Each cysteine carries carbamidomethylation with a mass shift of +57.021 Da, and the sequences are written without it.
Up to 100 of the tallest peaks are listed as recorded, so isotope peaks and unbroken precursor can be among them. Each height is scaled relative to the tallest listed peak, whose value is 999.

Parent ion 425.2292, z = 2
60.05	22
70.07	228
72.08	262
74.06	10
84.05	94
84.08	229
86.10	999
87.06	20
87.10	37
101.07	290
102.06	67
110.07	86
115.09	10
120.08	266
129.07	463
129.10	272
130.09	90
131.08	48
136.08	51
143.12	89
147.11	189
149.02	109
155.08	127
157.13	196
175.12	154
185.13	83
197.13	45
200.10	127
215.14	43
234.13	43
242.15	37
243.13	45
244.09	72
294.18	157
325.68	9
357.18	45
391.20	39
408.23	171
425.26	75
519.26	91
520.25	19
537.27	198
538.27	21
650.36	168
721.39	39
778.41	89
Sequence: AGALENFK
Confidence: fairly high
Modified residues: none
Cleavages seen: 7 of 7
Neutral mass: 848.444 Da
Order not fixed by the main ion series: none
Fragment ions:
147.11 → y1
294.18 → y2
408.23 → y3
537.27 → y4
650.36 → y5
325.68 → y5++
721.39 → y6
778.41 → y7
129.07 → b2
200.10 → b3
129.10 → y1-H2O
130.09 → y1-NH3
391.20 → y3-NH3
519.26 → y4-H2O
101.07 → a2
157.13 → internal AL-CO
185.13 → internal AL
215.14 → internal LE-CO
242.15 → internal GAL
243.13 → internal LE
244.09 → internal EN
357.18 → internal LEN
84.05 → immonium E-H2O
84.08 → immonium K-NH3
86.10 → immonium L/I
87.06 → immonium N
102.06 → immonium E
120.08 → immonium F
87.10 → immonium L/I iso1
538.27 → y4 iso1

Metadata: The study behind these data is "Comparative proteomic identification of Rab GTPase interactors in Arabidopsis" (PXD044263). The origin of the sample is Arabidopsis thaliana. Recorded for this sample: strain: Col-0; material: roots; treatment: naphthyl acetic acid; dose: 5 µM; time: 3 days after treatment (17 days growth); medium: 0.3x Murashige and Skoog, 1% sucrose, liquid; extract: anti-GFP co-immunoprecipitation of crosslinked microsomes. Protease: trypsin. The instrument in this experiment was Q Exactive.